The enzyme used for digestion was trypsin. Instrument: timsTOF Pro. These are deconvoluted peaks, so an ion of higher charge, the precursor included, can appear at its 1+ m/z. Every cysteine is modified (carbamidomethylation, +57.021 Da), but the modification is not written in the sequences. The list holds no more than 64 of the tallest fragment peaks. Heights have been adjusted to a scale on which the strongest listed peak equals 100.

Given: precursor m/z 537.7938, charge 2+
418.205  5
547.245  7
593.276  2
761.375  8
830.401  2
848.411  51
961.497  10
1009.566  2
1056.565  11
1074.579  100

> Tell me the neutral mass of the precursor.
Computed: 1073.573 Da. Method: (m/z − 1.00728) × 2.

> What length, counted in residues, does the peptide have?
9 residues in total.

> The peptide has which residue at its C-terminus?
Arginine [R].

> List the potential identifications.
1. ILSK[hydroxyisobutyryl]EEGGR [0.90]

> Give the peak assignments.
418.21 y4, 547.25 y5, 761.38 y6, 830.40 y7-H2O, 848.41 y7, 961.50 y8, 1074.58 parent

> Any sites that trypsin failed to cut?
None were missed.